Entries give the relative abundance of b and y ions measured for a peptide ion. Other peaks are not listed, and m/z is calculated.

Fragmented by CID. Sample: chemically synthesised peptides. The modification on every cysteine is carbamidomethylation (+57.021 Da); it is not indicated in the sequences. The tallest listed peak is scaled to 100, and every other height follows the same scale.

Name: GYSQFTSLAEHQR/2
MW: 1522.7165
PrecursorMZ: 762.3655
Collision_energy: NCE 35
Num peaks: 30
221.0921 2 b2
303.1775 13 y2
308.1241 3 b3
377.2037 1 y6++
420.7198 1 y7++
436.1827 2 b4
440.2365 36 y3
471.2436 1 y8++
544.7778 11 y9++
569.2791 45 y4
583.2511 11 b5
608.8071 12 y10++
611.2804 2 b11++
640.3162 76 y5
652.3231 58 y11++
675.3097 1 b12++
684.2988 7 b6
733.8548 12 y12++
753.4002 69 y6
771.3308 1 b7
840.4323 66 y7
884.4149 6 b8
941.4799 100 y8
955.4520 6 b9
1084.4945 7 b10
1088.5483 58 y9
1216.6069 6 y10
1221.5535 18 b11
1303.6389 4 y11
1349.6121 12 b12

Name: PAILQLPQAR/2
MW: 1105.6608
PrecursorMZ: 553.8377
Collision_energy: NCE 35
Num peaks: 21
169.0972 15 b2
175.1190 2 y1
246.1561 1 y2
282.1812 39 b3
356.7086 1 y6++
374.2146 2 y3
395.2653 23 b4
413.2507 1 y7++
469.7927 3 y8++
471.2674 100 y4
505.3113 3 y9++
523.3239 31 b5
584.3515 60 y5
636.4079 54 b6
712.4100 79 y6
733.4607 1 b7
825.4941 58 y7
861.5193 3 b8
932.5564 3 b9
938.5782 28 y8
1009.6153 5 y9

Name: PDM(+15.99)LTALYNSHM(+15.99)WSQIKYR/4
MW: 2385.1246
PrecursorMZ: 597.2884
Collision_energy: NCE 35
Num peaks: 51
175.1190 2 y1
213.0870 12 b2
236.4781 1 y5+++
265.4888 2 y6+++
290.1843 4 y4++
338.1823 20 y2
354.2136 2 y5++
360.1224 25 b3
397.7296 5 y6++
422.2134 10 y9+++
451.2240 31 y10+++
466.2773 30 y3
473.2065 16 b4
489.2383 18 y11+++
490.7693 14 y7++
543.5928 47 y12+++
564.2869 29 y8++
574.2542 16 b5
579.3613 71 y4
604.9665 10 y14+++
630.2899 5 b11++
632.8164 65 y9++
638.6490 57 y15+++
645.2913 40 b6
676.3324 88 y10++
676.3438 88 y16+++
683.6571 6 b17+++
703.8076 40 b12++
707.4199 15 y5
725.3556 35 y17+++
733.3539 87 y11++
758.3753 51 b7
794.4519 12 y6
814.8856 100 y12++
840.3633 6 b14++
871.4276 42 y13++
904.3925 8 b15++
906.9462 43 y14++
921.4387 9 b8
957.4700 38 y15++
960.9346 3 b16++
980.5312 5 y7
1024.9821 1 b17++
1035.4816 2 b9
1087.5297 1 y17++
1106.5137 1 b18++
1122.5135 1 b10
1127.5667 3 y8
1259.5725 1 b11
1264.6255 1 y9
1351.6576 1 y10

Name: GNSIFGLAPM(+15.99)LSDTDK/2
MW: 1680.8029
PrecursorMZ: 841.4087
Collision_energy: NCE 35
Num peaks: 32
259.1037 1 b3
262.1397 1 y2
363.1874 1 y3
372.1878 2 b4
461.7130 1 y8++
478.2144 2 y4
497.2315 1 y9++
519.2562 2 b5
553.7736 1 y10++
565.2464 5 y5
576.2776 1 b6
582.2843 1 y11++
655.8185 5 y12++
678.3304 3 y6
689.3617 6 b7
712.3605 4 y13++
760.3988 12 b8
825.3658 2 y7
857.4516 1 b9
922.4186 100 y8
993.4557 72 y9
1004.4870 1 b10
1106.5398 9 y10
1117.5710 3 b11
1163.5613 35 y11
1204.6030 2 b12
1310.6296 30 y12
1319.6300 1 b13
1420.6777 1 b14
1423.7137 1 y13
1510.7457 1 y14
1535.7046 1 b15

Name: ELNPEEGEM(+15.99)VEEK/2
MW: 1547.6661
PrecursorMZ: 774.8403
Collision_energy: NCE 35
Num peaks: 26
243.1339 2 b2
276.1554 4 y2
357.1768 13 b3
405.1980 9 y3
419.1866 1 y7++
454.2296 1 b4
504.2664 6 y4
548.2292 3 y9++
583.2722 2 b5
596.7556 100 y10++
651.3018 12 y5
653.7770 69 y11++
710.3190 1 y12++
712.3148 10 b6
769.3363 1 b7
780.3444 1 y6
837.3658 56 y7
898.3788 3 b8
966.4084 23 y8
1045.4143 2 b9
1095.4510 4 y9
1144.4827 6 b10
1192.5038 94 y10
1273.5253 5 b11
1306.5468 10 y11
1402.5679 3 b12

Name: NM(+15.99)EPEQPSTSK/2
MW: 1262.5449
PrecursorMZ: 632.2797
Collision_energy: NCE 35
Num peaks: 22
234.1448 2 y2
260.1423 1 y5++
262.0856 24 b2
335.1925 2 y3
388.6929 1 y7++
391.1282 28 b3
422.2245 2 y4
437.2193 3 y8++
488.1810 1 b4
519.2773 54 y5
575.2582 6 y10++
617.2236 4 b5
647.3359 6 y6
745.2821 25 b6
776.3785 2 y7
842.3349 1 b7
873.4312 100 y8
929.3669 1 b8
1002.4738 40 y9
1030.4146 2 b9
1117.4467 2 b10
1149.5093 1 y10

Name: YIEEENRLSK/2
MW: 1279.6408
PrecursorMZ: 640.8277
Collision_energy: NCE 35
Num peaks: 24
234.1448 8 y2
277.1547 23 b2
309.1901 1 y5++
347.2289 5 y3
373.7114 2 y6++
406.1973 10 b3
438.2327 4 y7++
467.7169 2 b7++
502.7540 61 y8++
503.3300 61 y4
524.2589 1 b8++
535.2399 6 b4
559.2960 25 y9++
567.7749 2 b9++
617.3729 33 y5
664.2825 3 b5
746.4155 29 y6
778.3254 1 b6
875.4581 50 y7
934.4265 15 b7
1004.5007 100 y8
1047.5105 32 b8
1117.5848 5 y9
1134.5426 28 b9

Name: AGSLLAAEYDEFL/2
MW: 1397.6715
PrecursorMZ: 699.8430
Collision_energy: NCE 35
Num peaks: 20
216.0979 1 b3
279.1703 14 y2
329.1819 2 b4
408.2129 4 y3
442.2660 16 b5
513.3031 28 b6
523.2399 18 y4
584.3402 80 b7
686.3032 55 y5
713.3828 27 b8
815.3458 100 y6
876.4462 29 b9
886.3829 43 y7
957.4200 27 y8
991.4731 7 b10
1070.5040 6 y9
1120.5157 86 b11
1183.5881 2 y10
1267.5841 46 b12
1270.6201 1 y11